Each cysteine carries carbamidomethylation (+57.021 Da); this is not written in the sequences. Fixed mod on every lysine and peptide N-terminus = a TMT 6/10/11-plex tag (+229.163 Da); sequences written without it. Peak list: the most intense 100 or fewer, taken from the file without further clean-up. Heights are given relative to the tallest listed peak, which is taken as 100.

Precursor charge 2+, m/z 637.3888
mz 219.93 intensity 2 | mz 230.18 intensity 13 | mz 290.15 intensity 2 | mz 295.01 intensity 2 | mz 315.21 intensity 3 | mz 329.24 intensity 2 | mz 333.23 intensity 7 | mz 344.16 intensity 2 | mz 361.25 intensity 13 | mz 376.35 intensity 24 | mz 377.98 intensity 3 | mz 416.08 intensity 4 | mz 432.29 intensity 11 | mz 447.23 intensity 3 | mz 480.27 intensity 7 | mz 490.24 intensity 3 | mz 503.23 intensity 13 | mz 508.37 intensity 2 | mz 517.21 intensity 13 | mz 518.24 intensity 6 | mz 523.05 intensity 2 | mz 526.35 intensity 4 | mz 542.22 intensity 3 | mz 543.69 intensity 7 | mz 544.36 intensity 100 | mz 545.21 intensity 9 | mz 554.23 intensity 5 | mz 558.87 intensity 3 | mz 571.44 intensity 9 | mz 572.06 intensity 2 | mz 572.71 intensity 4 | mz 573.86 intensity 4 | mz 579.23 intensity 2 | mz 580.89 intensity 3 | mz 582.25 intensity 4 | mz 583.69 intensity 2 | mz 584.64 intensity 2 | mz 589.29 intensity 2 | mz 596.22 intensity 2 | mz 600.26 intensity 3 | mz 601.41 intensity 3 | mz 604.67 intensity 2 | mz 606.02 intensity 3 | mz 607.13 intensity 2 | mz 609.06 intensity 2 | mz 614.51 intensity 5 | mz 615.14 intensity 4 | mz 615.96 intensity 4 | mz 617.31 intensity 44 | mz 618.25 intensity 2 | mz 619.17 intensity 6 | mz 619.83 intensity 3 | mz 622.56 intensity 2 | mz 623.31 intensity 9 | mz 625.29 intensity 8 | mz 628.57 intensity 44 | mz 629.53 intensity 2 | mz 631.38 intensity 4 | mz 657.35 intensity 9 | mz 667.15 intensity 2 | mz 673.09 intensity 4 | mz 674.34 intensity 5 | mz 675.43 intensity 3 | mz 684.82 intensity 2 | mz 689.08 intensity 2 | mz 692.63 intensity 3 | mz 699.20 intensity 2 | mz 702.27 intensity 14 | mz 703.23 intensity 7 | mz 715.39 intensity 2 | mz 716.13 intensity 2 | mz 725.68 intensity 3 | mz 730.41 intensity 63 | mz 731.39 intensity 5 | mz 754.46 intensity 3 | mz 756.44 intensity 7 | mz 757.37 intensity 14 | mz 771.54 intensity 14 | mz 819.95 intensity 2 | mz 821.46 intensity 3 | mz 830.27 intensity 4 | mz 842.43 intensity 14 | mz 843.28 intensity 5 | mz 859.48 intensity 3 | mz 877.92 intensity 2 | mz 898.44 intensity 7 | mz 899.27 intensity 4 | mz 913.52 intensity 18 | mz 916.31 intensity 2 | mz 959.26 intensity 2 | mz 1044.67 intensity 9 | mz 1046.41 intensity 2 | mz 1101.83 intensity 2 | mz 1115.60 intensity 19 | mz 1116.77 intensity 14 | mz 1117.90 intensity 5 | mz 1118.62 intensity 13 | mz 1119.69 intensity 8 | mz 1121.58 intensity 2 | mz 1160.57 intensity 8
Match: MAANIPAK
Certainty: 99%
Molecular formula: C51[13C]8H102N12[15N]2O14S
Matched intensity: 55%
Bond coverage: 7 of 7
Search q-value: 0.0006
Observed mass: 1272.763 Da
Order taken from the database: none
Peaks accounted for:
376.35: y1
447.23: y2
544.36: y3
657.35: y4
771.54: y5
842.43: y6
913.52: y7
361.25: b1
432.29: b2
503.23: b3
617.31: b4
730.41: b5
898.44: b7
526.35: y3-H2O
754.46: y5-NH3
600.26: b4-NH3
333.23: a1
589.29: a4
628.57: precursor-H2O(2+)
545.21: y3+i
618.25: b4+i
731.39: b5+i
843.28: y6+i
899.27: b7+i

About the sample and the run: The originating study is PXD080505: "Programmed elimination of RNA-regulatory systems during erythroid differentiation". The study's record names Homo sapiens and Mus musculus. Experimental condition: material: sorted blood reticulocytes; method: TMT multiplexed, SPS-MS3 with FAIMS; fraction: BPRP fraction 12. Digest: trypsin. The experiment used CID for fragmentation. MS2 resolution: low (0.5 m/z tolerance).